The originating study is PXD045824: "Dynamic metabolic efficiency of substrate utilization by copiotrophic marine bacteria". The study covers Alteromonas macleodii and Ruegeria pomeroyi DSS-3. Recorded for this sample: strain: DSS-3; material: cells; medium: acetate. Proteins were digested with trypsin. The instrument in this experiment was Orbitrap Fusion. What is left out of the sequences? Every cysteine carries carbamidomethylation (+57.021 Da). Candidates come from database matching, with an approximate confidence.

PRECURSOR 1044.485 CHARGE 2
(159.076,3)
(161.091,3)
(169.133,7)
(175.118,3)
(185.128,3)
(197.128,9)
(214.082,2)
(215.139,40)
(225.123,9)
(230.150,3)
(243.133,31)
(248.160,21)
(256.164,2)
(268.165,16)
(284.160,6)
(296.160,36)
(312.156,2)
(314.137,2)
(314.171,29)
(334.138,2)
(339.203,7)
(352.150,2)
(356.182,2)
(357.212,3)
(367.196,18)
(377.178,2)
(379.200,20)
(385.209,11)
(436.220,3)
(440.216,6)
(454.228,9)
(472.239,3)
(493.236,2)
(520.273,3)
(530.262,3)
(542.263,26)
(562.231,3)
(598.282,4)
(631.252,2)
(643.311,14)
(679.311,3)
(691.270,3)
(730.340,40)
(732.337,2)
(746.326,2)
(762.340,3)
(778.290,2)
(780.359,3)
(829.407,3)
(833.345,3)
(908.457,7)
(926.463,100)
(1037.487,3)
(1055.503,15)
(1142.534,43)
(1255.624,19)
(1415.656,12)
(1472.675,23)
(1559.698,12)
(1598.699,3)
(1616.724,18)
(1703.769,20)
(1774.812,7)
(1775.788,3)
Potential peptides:
  ELAASGSGCLSEPVSTYMTK	99%
Modifications: only the fixed ones; Theoretical neutral mass: 2086.9551 Da; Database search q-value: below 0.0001; From protein: CBS domain protein (SPO2201, Q5LRC8); Neutral mass: 2086.955 Da; Order taken from the database: E1-L2, T19-K20
Matched peaks:
- 926.463: y8
- 1142.534: y10
- 215.139: a2
- 730.340: y6
- 296.160: b3-18
- 243.133: b2
- 314.171: b3
- 542.263: y4
- 1472.675: y13
- 248.160: y2
- 379.200: y3
- 1703.769: y16
- 1255.624: y11
- 367.196: b4-18
- 1616.724: y15
- 1055.503: y9
- 643.311: y5
- 1415.656: y12
- 1559.698: y14
- 385.209: b4
- 197.128: internal-PV
- 454.228: b5-18
- 225.123: b2-18
- 169.133: internal-PV-28
- 908.457: y8-18
- 1774.812: y17
- 284.160: internal-PVS
- 598.282: b7-18
- 159.076: internal-AS
- 472.239: b5
- 1037.487: y9-18
- 357.212: a4
- 829.407: y7
- 679.311: internal-PVSTYM
- 230.150: y2-18
- 1598.699: y15-18
- 780.359: y14^2+
- 185.128: internal-LA
- 833.345: b9
- 334.138: internal-STY-18
- 352.150: internal-STY
- 314.137: internal-SEP
- 256.164: internal-LAA